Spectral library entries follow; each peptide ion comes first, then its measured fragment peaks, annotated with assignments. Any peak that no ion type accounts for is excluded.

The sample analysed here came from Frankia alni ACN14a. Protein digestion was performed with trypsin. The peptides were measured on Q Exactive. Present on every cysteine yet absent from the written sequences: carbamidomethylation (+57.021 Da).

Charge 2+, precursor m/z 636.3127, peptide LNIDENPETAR
<pre>
'88.040': 2 D immonium
'175.119': 17 y1
'200.139': 26 a2
'211.108': 20 b2-NH3
'228.134': 100 b2
'229.118': 4 internal ID
'245.076': 4 internal DE
'246.155': 5 y2
'287.152': 2 y5++
'324.191': 3 b3-NH3
'341.218': 3 b3
'343.163': 4 internal NID
'347.204': 11 y3
'358.160': 3 internal IDE
'359.119': 4 internal DEN
'439.216': 3 b4-NH3
'456.246': 2 b4
'472.203': 5 internal NIDE
'476.246': 3 y4
'556.274': 6 y5-NH3
'573.299': 59 y5
'670.317': 5 y6-NH3
'687.342': 30 y6
'798.374': 6 y7-H2O
'816.379': 37 y7
'913.397': 2 y8-H2O
'931.412': 71 y8
'1044.495': 43 y9
'1158.540': 7 y10
</pre>
P(correct): 0.99

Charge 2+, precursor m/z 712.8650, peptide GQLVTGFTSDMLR
<pre>
'101.072': 3 Q immonium
'120.081': 8 F immonium
'141.066': 4 internal TG-H2O
'158.093': 4 a2
'159.077': 3 internal TG
'169.061': 19 b2-NH3
'173.128': 5 internal VT-CO
'175.119': 21 y1
'185.165': 13 internal LV-CO
'186.088': 100 b2
'187.089': 7 b2 13C
'201.123': 7 internal VT
'213.160': 5 internal LV
'282.145': 4 b3-NH3
'299.172': 50 b3
'398.240': 5 b4
'419.244': 15 y3
'621.305': 7 y5
'722.351': 14 y6
'869.418': 11 y7
'909.420': 4 y8-NH3
'926.442': 39 y8
'1027.490': 83 y9
'1126.555': 30 y10
'1239.641': 12 y11
</pre>
P(correct): 0.99

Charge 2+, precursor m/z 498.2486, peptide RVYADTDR
<pre>
'72.081': 3 V immonium
'112.087': 19 R-NH3 immonium
'157.108': 12 y1-H2O
'158.092': 8 y1-NH3
'175.119': 100 y1
'228.182': 5 a2
'239.152': 3 b2-NH3
'273.119': 4 y2-NH3
'391.194': 43 y3
'489.737': 37 prec-NH3++
'577.256': 3 y5
'588.274': 12 b5-NH3
'605.305': 50 b5
'740.321': 11 y6
'804.356': 9 b7-NH3
'821.376': 28 b7
'839.391': 14 y7
</pre>
P(correct): 0.99

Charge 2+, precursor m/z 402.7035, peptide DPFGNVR
<pre>
'70.066': 97 P immonium
'72.082': 33 V immonium
'88.040': 9 a1
'112.087': 8 R-NH3 immonium
'120.081': 100 F immonium
'157.110': 3 y1-H2O
'158.093': 7 y1-NH3
'175.119': 52 y1
'185.092': 68 a2
'213.087': 25 b2
'217.134': 22 internal PF-CO
'245.128': 5 internal PF
'257.161': 3 y2-NH3
'274.186': 4 y2
'345.190': 33 y6++
'388.232': 7 y3
'445.252': 100 y4
'592.320': 57 y5
</pre>
P(correct): 0.99